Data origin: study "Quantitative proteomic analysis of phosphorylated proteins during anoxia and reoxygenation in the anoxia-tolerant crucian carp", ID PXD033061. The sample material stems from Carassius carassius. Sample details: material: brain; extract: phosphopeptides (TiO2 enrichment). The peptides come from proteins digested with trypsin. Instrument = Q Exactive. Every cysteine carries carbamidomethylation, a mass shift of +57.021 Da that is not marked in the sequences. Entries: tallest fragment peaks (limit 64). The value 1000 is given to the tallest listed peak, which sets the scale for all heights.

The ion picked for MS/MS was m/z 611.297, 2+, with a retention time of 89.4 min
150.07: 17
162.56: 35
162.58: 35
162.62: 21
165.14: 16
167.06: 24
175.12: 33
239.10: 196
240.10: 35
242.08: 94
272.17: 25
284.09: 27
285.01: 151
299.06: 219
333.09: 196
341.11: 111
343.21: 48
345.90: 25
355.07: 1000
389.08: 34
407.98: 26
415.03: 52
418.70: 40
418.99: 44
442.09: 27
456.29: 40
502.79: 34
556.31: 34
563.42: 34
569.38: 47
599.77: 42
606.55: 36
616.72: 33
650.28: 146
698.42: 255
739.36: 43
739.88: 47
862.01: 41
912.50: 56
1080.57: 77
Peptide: AS[+79.9663]ADVELLAPR
Confidence: 90%
Could also be: none close
Mods: phosphorylation on S2 | Formula: C49H85N14O20P | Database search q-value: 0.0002 | Observed mass: 1220.579 Da | Stretches of unproven order: A1-A3, D4-V5
Annotation: 175.12 y_1, 272.17 y_2, 343.21 y_3, 456.29 y_4, 569.38 y_5, 698.42 y_6, 912.50 y_8